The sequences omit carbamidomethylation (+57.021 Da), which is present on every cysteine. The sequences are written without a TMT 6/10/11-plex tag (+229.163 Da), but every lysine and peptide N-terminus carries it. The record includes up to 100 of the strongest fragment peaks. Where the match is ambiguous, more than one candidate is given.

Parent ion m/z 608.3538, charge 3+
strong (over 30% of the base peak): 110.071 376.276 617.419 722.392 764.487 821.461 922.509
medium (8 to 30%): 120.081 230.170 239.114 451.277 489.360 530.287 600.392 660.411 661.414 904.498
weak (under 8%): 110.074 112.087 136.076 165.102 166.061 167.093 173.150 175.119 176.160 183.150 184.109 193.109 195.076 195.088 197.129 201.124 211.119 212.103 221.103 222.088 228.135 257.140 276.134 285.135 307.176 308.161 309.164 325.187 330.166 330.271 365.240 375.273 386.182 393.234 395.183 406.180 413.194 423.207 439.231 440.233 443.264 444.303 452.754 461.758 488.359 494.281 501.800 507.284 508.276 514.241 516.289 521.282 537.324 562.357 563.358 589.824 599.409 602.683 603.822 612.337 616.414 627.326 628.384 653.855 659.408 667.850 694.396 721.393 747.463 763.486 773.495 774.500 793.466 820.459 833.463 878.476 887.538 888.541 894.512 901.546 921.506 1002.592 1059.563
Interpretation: YTDLVTHFQIK
P(correct): 99%
Other contenders: -
Modified residues: only the fixed ones; Molecular formula: C80[13C]8H137N17[15N]2O22; Mass error: +0.1 ppm; Intensity explained: 78%; Cleavages seen: 9 of 10; Protein match: Exoribonuclease II (Synpcc7942_1124, Q31P65); Residues: 541-551; Observed mass: 1822.040 Da; Residues the ladder does not order: D3-L4
Interpreted peaks:
110.071 → imm(H)
764.487 → y4
722.392 → b4
376.276 → y1
617.419 → y3
821.461 → b5
922.509 → b6
489.360 → y2
230.170 → intact tag
904.498 → b6-H2O
451.277 → y5^2
600.392 → y3-NH3
530.287 → b7^2
239.114 → int. TH
120.081 → imm(F)
901.546 → y5
257.140 → int. HF-CO
285.135 → int. HF
211.119 → int. TH-CO
521.282 → b7-H2O^2
1002.592 → y6
667.850 → b9^2
393.234 → b1
599.409 → y3-H2O
494.281 → b2
501.800 → y6^2
793.466 → a5
603.822 → b8^2
276.134 → int. FQ
386.182 → int. THF
894.512 → a6
365.240 → a1
747.463 → y4-NH3
694.396 → a4
413.194 → int. HFQ
1059.563 → b7
602.683 → precursor-NH3^3
221.103 → int. TH-H2O
330.166 → int. TDL
514.241 → int. THFQ
136.076 → imm(Y)
201.124 → int. VT

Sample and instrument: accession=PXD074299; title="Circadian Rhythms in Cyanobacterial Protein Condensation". The origin of the sample is Synechococcus elongatus PCC 7942 = FACHB-805. Sample conditions: strain: PCC 7942; time: dusk; extract: insoluble pellet fraction. Digestion: trypsin. Acquisition: HCD on Orbitrap Fusion Lumos.